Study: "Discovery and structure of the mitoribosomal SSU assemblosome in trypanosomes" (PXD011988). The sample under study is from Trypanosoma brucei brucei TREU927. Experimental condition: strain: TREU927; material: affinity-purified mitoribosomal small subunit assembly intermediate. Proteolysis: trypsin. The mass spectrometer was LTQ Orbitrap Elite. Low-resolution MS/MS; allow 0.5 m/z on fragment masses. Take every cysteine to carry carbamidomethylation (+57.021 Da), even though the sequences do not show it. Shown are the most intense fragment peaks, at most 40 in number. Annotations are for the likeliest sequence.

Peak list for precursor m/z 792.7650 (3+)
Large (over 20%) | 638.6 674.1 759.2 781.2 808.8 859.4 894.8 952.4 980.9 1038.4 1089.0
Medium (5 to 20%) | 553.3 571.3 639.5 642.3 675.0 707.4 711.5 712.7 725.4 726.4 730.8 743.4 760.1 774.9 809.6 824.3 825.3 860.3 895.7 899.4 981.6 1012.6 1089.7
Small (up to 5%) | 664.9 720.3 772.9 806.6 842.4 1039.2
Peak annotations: 711.5 = y6, 638.6 = y11++, 674.1 = y12++ +A, 730.8 = y13++ +I, 759.2 = y14++ +G, 808.8 = y15++ +V, 859.4 = y16++ +T, 894.8 = y17++ +A, 952.4 = y18++ +D, 980.9 = y19++ +G, 1038.4 = y20++ +D, 1089.0 = y21++ +T, 664.9 = y12-H2O++, 571.3 = b6-H2O, 642.3 = b7-H2O, 743.4 = b8-H2O, 842.4 = b9-H2O, 899.4 = b10-H2O, 1012.6 = b11-H2O, 712.7 = y6 isotope
Putative IDs:
1. EATDGDATVGIAPRPVDPLQLLK (prob. 0.99)
Mods: none; Monoisotopic mass: 2375.2696 Da; Mass error: +1.5 ppm; Explained intensity: 73%; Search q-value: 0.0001; Protein match: Uncharacterized protein (Tb08.28A12.190, Q57WL3); Taxon: Trypanosoma brucei; Order taken from the database: E1-A2, P13-D17, P18-K23